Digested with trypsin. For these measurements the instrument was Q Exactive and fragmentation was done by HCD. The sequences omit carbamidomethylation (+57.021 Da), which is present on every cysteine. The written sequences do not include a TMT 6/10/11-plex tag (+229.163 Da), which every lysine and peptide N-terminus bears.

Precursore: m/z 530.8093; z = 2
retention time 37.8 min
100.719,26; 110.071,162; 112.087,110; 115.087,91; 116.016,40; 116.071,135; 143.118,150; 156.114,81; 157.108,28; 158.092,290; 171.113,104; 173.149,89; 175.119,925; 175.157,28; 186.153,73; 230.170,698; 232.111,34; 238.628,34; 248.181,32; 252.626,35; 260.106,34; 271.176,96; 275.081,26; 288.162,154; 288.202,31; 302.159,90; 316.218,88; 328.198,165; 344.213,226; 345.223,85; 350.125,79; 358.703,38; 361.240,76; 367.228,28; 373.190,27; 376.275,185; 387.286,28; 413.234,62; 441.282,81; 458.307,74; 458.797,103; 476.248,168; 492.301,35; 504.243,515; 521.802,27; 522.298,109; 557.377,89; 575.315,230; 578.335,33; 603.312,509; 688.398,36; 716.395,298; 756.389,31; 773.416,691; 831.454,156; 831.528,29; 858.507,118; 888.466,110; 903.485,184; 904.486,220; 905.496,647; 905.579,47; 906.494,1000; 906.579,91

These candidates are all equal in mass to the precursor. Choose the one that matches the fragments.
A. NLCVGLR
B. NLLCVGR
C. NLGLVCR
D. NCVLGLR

Choice D (NCVLGLR).

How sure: 0.99
Marked peaks:
175.119 y1
230.170 tag ion
773.416 b5
504.243 b2
603.312 b3
716.395 b4
158.092 y1-17
575.315 a3
344.213 b1
476.248 a2
328.198 y3-17
143.118 int. LG-28
112.087 imm. R-17
522.298 precursor-17^2
171.113 int. LG
271.176 y2-17
557.377 y5
316.218 a1
345.223 y3
441.282 y4-17
458.307 y4
688.398 a4
260.106 int. CV
232.111 int. CV-28
288.202 y2
756.389 b5-17
157.108 y1-18
521.802 precursor-18^2
373.190 int. CVL